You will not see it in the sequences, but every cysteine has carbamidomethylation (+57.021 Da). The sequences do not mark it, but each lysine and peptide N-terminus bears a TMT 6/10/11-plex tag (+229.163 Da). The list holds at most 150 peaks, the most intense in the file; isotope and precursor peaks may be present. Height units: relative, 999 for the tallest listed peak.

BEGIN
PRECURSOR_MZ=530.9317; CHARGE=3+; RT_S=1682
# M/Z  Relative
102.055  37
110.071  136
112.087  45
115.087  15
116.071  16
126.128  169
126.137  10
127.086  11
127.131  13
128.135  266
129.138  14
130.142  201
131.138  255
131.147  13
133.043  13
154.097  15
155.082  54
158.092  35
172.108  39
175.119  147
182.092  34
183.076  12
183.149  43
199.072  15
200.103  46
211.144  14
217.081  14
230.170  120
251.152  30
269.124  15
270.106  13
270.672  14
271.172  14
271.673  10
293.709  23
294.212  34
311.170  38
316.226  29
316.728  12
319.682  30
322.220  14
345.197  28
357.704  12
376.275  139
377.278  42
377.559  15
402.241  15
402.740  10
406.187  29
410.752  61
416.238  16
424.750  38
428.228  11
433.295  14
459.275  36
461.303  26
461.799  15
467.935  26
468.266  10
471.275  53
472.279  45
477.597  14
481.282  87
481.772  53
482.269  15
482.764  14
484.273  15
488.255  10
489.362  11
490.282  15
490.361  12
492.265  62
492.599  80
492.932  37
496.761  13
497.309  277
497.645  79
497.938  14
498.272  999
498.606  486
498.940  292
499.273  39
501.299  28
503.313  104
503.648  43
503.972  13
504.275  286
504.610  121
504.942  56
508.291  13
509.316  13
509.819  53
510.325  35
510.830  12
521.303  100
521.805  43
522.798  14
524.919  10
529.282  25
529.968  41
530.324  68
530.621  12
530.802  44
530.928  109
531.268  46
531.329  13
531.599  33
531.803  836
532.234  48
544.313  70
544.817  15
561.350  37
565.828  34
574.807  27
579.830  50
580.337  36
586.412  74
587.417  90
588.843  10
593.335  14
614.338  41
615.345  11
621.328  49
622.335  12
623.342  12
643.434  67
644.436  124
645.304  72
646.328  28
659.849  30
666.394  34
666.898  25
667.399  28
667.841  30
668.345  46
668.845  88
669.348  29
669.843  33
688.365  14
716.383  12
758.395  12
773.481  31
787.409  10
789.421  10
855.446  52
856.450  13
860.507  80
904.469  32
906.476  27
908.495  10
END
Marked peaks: 498.272 -> precursor-H3PO4^3, 498.606 -> precursor-H3PO4^3 M+1, 498.940 -> precursor-H3PO4^3 M+2, 128.135 -> reporter, 131.138 -> reporter, 130.142 -> reporter, 126.128 -> reporter, 175.119 -> y1, 110.071 -> Imm-H, 230.170 -> cleaved tag, 530.928 -> precursor^3, 544.313 -> b8-H3PO4^2, 855.446 -> y8-H3PO4, 579.830 -> b9-H3PO4^2, 621.328 -> b3-NH3, 112.087 -> Imm-R-NH3, 499.273 -> precursor-H3PO4^3 M+3, 424.750 -> b5^2, 311.170 -> b3-NH3^2, 580.337 -> b9-H3PO4^2 M+1, 158.092 -> y1-NH3, 659.849 -> b10-H3PO4^2, 319.682 -> b3^2, 251.152 -> b2^2, 406.187 -> y3, 501.299 -> b2, 345.197 -> b1, 574.807 -> y10-H3PO4^2, 416.238 -> b5-NH3^2, 544.817 -> b8-H3PO4^2 M+1, 484.273 -> b2-NH3, 129.138 -> reporter, 856.450 -> y8-H3PO4 M+1, 496.761 -> y9-H3PO4^2, 127.131 -> reporter, 133.043 -> Imm-C(cam), 131.147 -> reporter, 622.335 -> b3-NH3 M+1, 758.395 -> y7-H3PO4, 428.228 -> y8-H3PO4^2, 126.137 -> reporter
Interpretation: DRHPLLGS[+79.9663]ACR
P(correct): 99%
Elemental formula: C60[13C]4H109N21[15N]O21PS
Calculated mass: 1589.7701 Da
Precursor mass error: +2.0 ppm
Share of listed intensity explained: 44%
Cleavages seen: 6 of 10
Protein: Perilipin-5 (Plin5, Q8BVZ1)
Taxon: Mus musculus
Residues whose order the peaks leave open: P4-L5, L6-S8, A9-C10

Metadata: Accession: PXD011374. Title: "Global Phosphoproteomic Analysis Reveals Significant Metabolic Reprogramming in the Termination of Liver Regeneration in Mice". Sample source (organism): Mus musculus. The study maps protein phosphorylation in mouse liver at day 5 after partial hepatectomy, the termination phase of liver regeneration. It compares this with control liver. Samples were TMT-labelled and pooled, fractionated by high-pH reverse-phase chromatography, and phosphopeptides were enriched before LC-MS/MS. The protease here was trypsin. Acquisition details: instrument Q Exactive Plus, fragmentation HCD.